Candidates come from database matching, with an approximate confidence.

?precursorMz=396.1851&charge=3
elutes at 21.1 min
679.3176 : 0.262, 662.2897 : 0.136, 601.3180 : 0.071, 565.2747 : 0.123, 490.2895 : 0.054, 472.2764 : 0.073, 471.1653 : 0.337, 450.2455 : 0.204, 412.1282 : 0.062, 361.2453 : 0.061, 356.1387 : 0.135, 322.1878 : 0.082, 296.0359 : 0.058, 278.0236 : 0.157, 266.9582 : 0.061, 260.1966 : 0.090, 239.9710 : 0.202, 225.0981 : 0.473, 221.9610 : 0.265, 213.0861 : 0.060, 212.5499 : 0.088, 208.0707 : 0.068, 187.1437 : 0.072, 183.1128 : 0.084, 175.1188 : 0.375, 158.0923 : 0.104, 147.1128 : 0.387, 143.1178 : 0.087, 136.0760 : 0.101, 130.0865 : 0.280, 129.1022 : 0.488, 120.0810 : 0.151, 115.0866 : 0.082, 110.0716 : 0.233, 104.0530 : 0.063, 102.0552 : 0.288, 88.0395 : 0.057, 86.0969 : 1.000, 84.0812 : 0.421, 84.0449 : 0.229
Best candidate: SHMDPEETLK
Confidence: 0.99
PTMs: none | Formula: C49H79N13O19S | Precursor error: -0.1 ppm | Share of listed intensity explained: 63% | Backbone bonds with an ion: 7 of 9 | Protein match: Dihydrofolate reductase (HYPDE_31568, N0B4S4) | Protein positions: 75-84 | Observed mass: 1185.533 Da
Assigned peaks: 84.0449 = immonium E-18; 84.0812 = immonium K-17; 86.0969 = immonium L/I; 88.0395 = immonium D; 102.0552 = immonium E; 104.0530 = immonium M; 110.0716 = immonium H; 129.1022 = y1-18; 130.0865 = y1-17; 147.1128 = y1; 213.0861 = internal-DP; 225.0981 = b2; 260.1966 = y2; 356.1387 = b3; 361.2453 = y3; 471.1653 = b4; 472.2764 = y4-18; 490.2895 = y4; 601.3180 = y5-18

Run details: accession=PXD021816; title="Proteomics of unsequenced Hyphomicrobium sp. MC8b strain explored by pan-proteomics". Sample organism: Hyphomicrobium sp. MC8b. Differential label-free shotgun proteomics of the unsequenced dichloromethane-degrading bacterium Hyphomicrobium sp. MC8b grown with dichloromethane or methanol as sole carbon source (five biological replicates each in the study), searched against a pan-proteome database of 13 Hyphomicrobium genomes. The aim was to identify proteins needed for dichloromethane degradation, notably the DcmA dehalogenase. Sample details: strain: MC8b; material: cells; medium: mineral minimal medium; time: exponential phase; genome: PRJEB40967. The protein sample was treated with trypsin for digestion. Instrument used: Q Exactive HF.